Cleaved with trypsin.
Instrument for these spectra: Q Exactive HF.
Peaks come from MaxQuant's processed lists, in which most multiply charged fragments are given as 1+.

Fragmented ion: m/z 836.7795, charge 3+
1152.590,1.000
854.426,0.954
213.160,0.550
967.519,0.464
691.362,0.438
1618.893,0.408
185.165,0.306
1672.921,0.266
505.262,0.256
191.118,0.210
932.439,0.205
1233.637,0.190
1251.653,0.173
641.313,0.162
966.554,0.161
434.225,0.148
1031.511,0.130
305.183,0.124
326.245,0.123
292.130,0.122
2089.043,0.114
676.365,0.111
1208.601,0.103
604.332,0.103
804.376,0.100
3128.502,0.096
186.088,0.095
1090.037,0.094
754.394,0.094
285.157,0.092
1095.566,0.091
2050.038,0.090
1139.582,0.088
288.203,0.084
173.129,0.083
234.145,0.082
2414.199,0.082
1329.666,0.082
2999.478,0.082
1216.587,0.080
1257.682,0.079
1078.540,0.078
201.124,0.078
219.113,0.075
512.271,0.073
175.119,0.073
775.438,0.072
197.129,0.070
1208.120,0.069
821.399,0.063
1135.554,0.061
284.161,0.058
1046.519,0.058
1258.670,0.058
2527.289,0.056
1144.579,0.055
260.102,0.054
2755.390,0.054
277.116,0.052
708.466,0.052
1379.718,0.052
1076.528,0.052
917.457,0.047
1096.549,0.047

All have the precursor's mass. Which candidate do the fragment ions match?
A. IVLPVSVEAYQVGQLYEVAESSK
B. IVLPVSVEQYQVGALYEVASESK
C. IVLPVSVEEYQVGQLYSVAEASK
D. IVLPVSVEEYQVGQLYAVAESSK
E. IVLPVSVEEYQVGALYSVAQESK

C fits best. Matched b and y ions per candidate: 4 for A, 5 for B, 17 for C, 13 for D and 10 for E.

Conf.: 99%
Peak annotations: 185.17 a2; 186.09 int. GQ; 197.13 int. PV; 213.16 b2; 234.15 y2; 284.16 int. PVS; 285.16 int. QVG; 292.13 int. YQ; 305.18 y3; 326.25 b3; 434.23 y4; 505.26 y5; 512.27 int. PVSVE; 604.33 y6; 641.31 int. PVSVEE; 691.36 y7; 708.47 b7; 854.43 y8; 966.55 b9; 967.52 y9; 1078.54 y10-NH3; 1095.57 y10; 1135.55 y11-NH3; 1139.58 y21-H2O++; 1152.59 y11; 1233.64 y12-H2O; 1251.65 y12; 1257.68 b11; 1379.72 y13